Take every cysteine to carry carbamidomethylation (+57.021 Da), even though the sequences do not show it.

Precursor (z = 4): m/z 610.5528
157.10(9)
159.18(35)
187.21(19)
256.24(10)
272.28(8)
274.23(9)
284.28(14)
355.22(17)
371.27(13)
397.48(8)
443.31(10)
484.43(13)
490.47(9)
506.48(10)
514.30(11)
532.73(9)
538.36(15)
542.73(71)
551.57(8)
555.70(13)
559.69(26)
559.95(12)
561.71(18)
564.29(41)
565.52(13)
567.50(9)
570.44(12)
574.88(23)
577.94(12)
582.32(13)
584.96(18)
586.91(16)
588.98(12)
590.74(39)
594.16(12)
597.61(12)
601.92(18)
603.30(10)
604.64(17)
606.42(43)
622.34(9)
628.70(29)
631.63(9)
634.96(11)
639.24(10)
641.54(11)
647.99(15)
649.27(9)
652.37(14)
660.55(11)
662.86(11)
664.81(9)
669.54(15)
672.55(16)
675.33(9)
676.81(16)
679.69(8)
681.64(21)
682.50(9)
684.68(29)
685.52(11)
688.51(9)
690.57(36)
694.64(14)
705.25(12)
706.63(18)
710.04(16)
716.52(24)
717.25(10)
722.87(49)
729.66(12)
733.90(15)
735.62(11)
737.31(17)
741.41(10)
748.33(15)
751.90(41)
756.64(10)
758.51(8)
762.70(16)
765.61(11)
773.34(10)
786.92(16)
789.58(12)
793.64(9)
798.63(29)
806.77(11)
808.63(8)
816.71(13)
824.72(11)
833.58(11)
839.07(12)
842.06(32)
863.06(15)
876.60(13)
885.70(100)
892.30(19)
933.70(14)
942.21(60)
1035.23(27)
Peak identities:
| m/z | ion |
|---|---|
| 443.31 | y4 |
| 676.81 | y12++ |
| 798.63 | y15++ +GSV |
| 842.06 | y16++ +S |
| 885.70 | y17++ +S |
| 590.74 | y17+++ |
| 942.21 | y18++ +L |
| 1035.23 | y19++ +W |
| 690.57 | y19+++ |
| 722.87 | y20+++ +P |
| 751.90 | y21+++ +S |
| 187.21 | b2 +SV |
| 274.23 | b3 +S |
| 371.27 | b4 +P |
| 652.37 | b6-H2O |
| 606.42 | precursor-H2O++++ |
| 159.18 | immonium W |
Plausible peptides: {"SVSPWLSSGSVNHETKATKTEGH": 0.98}
Modified residues: none
Chemical formula: C104H163N31O37
Monoisotopic mass: 2438.1826 Da
Backbone bonds with an ion: 9 of 22
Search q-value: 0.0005
Neutral mass: 2438.182 Da
Residues whose order the peaks leave open: S1-V2, G9-V11, N12-K19, T20-H23

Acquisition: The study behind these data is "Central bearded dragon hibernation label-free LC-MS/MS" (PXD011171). Sample: Pogona vitticeps. Digestion: trypsin. Acquisition instrument: Orbitrap Fusion Lumos. Fragment m/z values are accurate only to about 0.5.